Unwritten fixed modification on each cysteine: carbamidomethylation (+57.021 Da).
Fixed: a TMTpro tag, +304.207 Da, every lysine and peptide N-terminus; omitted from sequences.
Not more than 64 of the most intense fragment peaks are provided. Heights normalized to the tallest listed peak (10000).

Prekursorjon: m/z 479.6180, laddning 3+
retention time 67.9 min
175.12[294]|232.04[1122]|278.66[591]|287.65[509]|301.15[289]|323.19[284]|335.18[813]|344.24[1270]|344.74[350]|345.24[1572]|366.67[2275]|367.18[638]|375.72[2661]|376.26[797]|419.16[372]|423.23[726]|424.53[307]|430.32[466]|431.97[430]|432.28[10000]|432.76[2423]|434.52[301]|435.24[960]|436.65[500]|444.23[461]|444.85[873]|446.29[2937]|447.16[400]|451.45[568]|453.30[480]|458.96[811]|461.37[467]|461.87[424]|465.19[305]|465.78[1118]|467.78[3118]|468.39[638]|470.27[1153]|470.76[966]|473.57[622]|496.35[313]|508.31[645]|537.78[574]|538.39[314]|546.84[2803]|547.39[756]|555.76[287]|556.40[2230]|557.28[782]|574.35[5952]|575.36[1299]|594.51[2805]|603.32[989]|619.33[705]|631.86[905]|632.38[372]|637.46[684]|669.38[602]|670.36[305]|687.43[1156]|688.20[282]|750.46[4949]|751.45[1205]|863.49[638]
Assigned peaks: 175.12: y1 +R | 232.04: y2 +G | 345.24: y3 +I | 446.29: y4 +T | 574.35: y5 +Q | 287.65: y5^2+ | 687.43: y6 +I | 344.24: y6^2+ | 637.46: b4 | 750.46: b5 +L | 375.72: b5^2+ | 863.49: b6 +I | 432.28: b6^2+ | 496.35: b7^2+ +Q | 546.84: b8^2+ +T | 603.32: b9^2+ +I | 631.86: b10^2+ +G | 669.38: y6-H2O | 335.18: y6-H2O^2+ | 435.24: y8-H2O^2+ | 619.33: b4-H2O | 594.51: b9-H2O^2+ | 447.16: y4 isotope | 575.36: y5 isotope | 751.45: b5 isotope
Ranking:
  SGTSLIQTIGR, probability 0.99
Modified residues: only the fixed ones
Precursor error: +0.2 ppm
Share of listed intensity explained: 62%
Protein match: UvrABC system protein B (uvrB, A0ABY3WVB4)
Residues: 538-548
Species: Streptomyces formicae
Neutral mass: 1435.832 Da

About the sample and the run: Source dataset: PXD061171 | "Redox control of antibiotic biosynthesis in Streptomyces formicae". Source organism: Streptomyces formicae. Recorded for this sample: material: whole-cell biomass; medium: SFM agar; time: 5 days growth. The proteins underwent trypsin digestion. How were the spectra acquired? On Orbitrap Eclipse, using CID. Fragment masses are of low resolution, good to about 0.5 m/z.